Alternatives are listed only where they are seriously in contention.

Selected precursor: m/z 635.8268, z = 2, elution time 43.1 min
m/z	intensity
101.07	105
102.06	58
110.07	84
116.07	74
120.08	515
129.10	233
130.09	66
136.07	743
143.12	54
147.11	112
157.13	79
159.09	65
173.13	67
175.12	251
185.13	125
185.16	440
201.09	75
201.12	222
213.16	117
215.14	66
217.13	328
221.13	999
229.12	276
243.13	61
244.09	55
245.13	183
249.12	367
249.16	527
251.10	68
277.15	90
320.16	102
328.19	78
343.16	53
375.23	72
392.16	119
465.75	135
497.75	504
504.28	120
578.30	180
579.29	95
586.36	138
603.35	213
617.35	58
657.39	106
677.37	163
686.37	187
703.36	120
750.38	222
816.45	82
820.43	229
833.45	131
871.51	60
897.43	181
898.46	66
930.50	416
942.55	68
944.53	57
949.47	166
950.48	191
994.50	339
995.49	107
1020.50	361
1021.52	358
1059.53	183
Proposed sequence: IYPFM(ox)VELSR (secure, 99%)
Chemical formula: C59H91N13O16S | Calculated monoisotopic mass: 1269.6427 Da | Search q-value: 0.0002
Peak annotations: 102.06 -> imm. E | 120.08 -> imm. F | 136.07 -> imm. Y | 175.12 -> y1 | 245.13 -> y2-NH3 | 249.16 -> a2 | 277.15 -> b2 | 375.23 -> y3 | 497.75 -> y8(2+) | 504.28 -> y4 | 579.29 -> y9(2+) | 603.35 -> y5 | 750.38 -> y6 | 833.45 -> y7-CH4SO | 930.50 -> y8-CH4SO | 994.50 -> y8

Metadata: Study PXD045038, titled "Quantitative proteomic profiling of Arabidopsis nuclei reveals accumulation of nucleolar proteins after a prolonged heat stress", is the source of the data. Origin (species): Arabidopsis thaliana. Recorded for this sample: strain: Col-0; material: seedling nuclei; time: 15-day-old seedlings; medium: MS medium with 1% sucrose; extract: nuclear protein extract. enzyme=trypsin. Acquisition was done on Q Exactive Plus.